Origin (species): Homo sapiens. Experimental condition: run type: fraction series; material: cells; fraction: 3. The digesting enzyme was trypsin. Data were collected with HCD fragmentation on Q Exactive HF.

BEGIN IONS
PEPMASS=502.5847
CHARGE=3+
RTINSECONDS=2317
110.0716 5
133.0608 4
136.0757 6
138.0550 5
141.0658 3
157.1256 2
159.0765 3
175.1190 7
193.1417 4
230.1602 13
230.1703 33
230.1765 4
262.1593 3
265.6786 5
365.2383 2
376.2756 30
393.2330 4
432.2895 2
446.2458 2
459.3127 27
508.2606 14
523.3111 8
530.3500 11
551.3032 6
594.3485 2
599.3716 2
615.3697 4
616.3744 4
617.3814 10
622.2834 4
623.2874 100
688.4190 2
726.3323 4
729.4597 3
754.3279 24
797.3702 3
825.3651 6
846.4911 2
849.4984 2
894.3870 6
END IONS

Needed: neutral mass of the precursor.
The value is 1504.732 Da, the product of (m/z − 1.00728) and 3.

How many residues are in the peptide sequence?
The peptide is 9 residues long.

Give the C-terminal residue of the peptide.
Residue: lysine (K).

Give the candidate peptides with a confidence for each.
[TMT6plex]-YDDMASAM[Oxidation]K[TMT6plex] [99%]

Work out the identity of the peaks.
mz,ion
623.29,b3
230.17,tag ion
376.28,y1
459.31,y2-CH4SO
754.33,b4
508.26,b2
230.16,y2-CH4SO(2+)
530.35,y3-CH4SO
617.38,y4-CH4SO
523.31,y2
894.39,b6-H2O
825.37,b5
136.08,immonium Y
393.23,b1
726.33,a4
159.08,internal AS
797.37,a5
141.07,internal AS-H2O
262.16,y2(2+)
365.24,a1
688.42,y5-CH4SO
594.35,y3

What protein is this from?
14-3-3 protein eta (YWHAH, Q04917), residues 20 to 28.

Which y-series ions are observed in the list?
y1, y2 and y3.

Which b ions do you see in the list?
b1, b2, b3, b4 and b5.

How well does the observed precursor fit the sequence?
That is an error of +1.0 ppm, since the calculated m/z is 502.5842.